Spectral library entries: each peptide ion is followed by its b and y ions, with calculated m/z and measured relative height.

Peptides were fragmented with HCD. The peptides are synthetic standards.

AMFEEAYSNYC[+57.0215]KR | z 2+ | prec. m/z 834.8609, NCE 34
175.119 57 y1+
203.085 54 b2+
303.214 5 y2+
350.153 17 b3+
463.245 12 y3+
479.196 6 b4+
626.308 16 y4+
660.288 4 y10++
733.822 12 y11++
740.351 27 y5+
827.383 88 y6+
990.446 100 y7+
1061.483 94 y8+
1190.526 77 y9+
1319.568 44 y10+
1466.637 20 y11+

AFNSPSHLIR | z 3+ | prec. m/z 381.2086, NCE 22
175.119 5 y1+
219.113 23 b2+
269.677 5 y4++
288.203 4 y2+
313.193 4 y5++
333.156 2 b3+
361.719 68 y6++
371.169 1 b7++
401.287 6 y3+
405.235 47 y7++
420.188 1 b4+
462.257 100 y8++
535.791 28 y9++
538.346 5 y4+
625.378 6 y5+
722.431 32 y6+
809.463 3 y7+
923.506 1 y8+

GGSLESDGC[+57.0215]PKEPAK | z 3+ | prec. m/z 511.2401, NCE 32
115.050 6 b2+
147.113 22 y1+
202.082 21 b3+
218.150 5 y2+
315.166 3 b4+
315.203 43 y3+
335.200 5 y6++
415.215 5 y7++
443.726 28 y8++
501.240 18 y9++
544.756 89 y10++
572.340 3 y5+
609.277 100 y11++
665.819 20 y12++
669.393 60 y6+
709.335 5 y13++
829.424 3 y7+
1001.472 7 y9+
1088.504 8 y10+
1217.547 2 y11+